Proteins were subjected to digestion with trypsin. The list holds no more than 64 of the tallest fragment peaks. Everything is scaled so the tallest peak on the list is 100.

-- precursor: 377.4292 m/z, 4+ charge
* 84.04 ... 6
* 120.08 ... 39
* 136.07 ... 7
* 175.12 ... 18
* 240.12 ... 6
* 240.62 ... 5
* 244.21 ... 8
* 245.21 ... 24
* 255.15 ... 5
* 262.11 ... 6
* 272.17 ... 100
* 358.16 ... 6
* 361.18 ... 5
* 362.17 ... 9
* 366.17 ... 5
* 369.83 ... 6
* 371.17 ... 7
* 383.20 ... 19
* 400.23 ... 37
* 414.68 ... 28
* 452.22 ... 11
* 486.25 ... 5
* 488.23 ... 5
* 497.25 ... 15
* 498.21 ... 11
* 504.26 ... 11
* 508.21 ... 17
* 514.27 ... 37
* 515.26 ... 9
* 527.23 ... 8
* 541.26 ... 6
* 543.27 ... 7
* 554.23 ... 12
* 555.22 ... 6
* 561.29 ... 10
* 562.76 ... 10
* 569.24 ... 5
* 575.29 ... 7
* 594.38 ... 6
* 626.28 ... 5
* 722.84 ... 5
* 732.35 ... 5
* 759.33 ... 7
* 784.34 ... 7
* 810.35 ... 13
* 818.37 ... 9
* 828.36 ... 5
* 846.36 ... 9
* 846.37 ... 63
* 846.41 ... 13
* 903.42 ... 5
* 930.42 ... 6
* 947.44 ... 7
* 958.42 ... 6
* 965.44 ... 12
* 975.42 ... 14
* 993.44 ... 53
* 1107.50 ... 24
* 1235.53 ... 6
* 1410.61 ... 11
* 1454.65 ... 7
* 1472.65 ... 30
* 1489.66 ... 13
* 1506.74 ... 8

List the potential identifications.
1. YKHDGGTSFNQPR (confident)

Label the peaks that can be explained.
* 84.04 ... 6 immonium Q-NH3
* 120.08 ... 39 immonium F
* 136.07 ... 7 immonium Y
* 175.12 ... 18 y1
* 240.12 ... 6 n/a
* 240.62 ... 5 n/a
* 244.21 ... 8 n/a
* 245.21 ... 24 n/a
* 255.15 ... 5 y2-NH3
* 262.11 ... 6 n/a
* 272.17 ... 100 y2
* 358.16 ... 6 n/a
* 361.18 ... 5 n/a
* 362.17 ... 9 n/a
* 366.17 ... 5 y6-NH3(2+)
* 369.83 ... 6 b10(3+)
* 371.17 ... 7 b7-H2O(2+)
* 383.20 ... 19 y3-NH3
* 400.23 ... 37 y3
* 414.68 ... 28 b8-H2O(2+)
* 452.22 ... 11 n/a
* 486.25 ... 5 n/a
* 488.23 ... 5 n/a
* 497.25 ... 15 y4-NH3
* 498.21 ... 11 n/a
* 504.26 ... 11 n/a
* 508.21 ... 17 n/a
* 514.27 ... 37 y4
* 515.26 ... 9 n/a
* 527.23 ... 8 b4-NH3
* 541.26 ... 6 n/a
* 543.27 ... 7 n/a
* 554.23 ... 12 b10(2+)
* 555.22 ... 6 n/a
* 561.29 ... 10 n/a
* 562.76 ... 10 n/a
* 569.24 ... 5 n/a
* 575.29 ... 7 n/a
* 594.38 ... 6 n/a
* 626.28 ... 5 n/a
* 722.84 ... 5 n/a
* 732.35 ... 5 n/a
* 759.33 ... 7 b7
* 784.34 ... 7 n/a
* 810.35 ... 13 n/a
* 818.37 ... 9 a8
* 828.36 ... 5 b8-H2O
* 846.36 ... 9 n/a
* 846.37 ... 63 b8
* 846.41 ... 13 n/a
* 903.42 ... 5 n/a
* 930.42 ... 6 n/a
* 947.44 ... 7 n/a
* 958.42 ... 6 n/a
* 965.44 ... 12 a9
* 975.42 ... 14 b9-H2O
* 993.44 ... 53 b9
* 1107.50 ... 24 b10
* 1235.53 ... 6 b11
* 1410.61 ... 11 n/a
* 1454.65 ... 7 n/a
* 1472.65 ... 30 n/a
* 1489.66 ... 13 n/a
* 1506.74 ... 8 n/a